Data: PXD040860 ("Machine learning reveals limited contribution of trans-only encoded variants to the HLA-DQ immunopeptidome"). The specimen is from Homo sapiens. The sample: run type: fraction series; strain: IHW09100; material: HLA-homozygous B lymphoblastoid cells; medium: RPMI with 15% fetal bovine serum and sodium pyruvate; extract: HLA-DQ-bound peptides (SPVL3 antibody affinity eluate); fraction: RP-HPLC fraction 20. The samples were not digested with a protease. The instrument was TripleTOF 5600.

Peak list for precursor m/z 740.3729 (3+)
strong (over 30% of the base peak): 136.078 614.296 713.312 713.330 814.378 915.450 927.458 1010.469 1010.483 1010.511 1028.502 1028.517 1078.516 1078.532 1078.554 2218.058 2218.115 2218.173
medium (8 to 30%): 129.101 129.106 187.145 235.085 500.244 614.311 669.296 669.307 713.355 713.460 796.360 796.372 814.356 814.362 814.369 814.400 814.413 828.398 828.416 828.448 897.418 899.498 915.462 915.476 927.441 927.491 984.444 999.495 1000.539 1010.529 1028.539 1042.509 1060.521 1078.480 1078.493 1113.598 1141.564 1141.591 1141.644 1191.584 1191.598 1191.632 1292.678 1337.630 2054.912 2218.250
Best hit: TPRENDTITIYSTINHSKE 0.99
Elemental formula: C94H151N27O35; Calculated mass: 2218.0866 Da; Mass error: +4.6 ppm; Cleavages seen: 9 of 18; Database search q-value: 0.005; Protein: SLAM family member 6 (SLAMF6, Q96DU3); Protein positions: 299-317; Organism: Homo sapiens; Order not fixed by the main ion series: T1-D6, T13-I14, H16-E19
Annotation:
Imm-Y 136.078
y4 500.244
y5 614.296
b6 713.330
b7-H2O 796.360
b7 814.369
y7 828.416
y8-H2O 897.418
y8 915.450
b8 927.458
b9-H2O 1010.483
b9 1028.502
y9-H2O 1060.521
y9 1078.516
a10 1113.598
b10 1141.591
y10 1191.598
y11 1292.678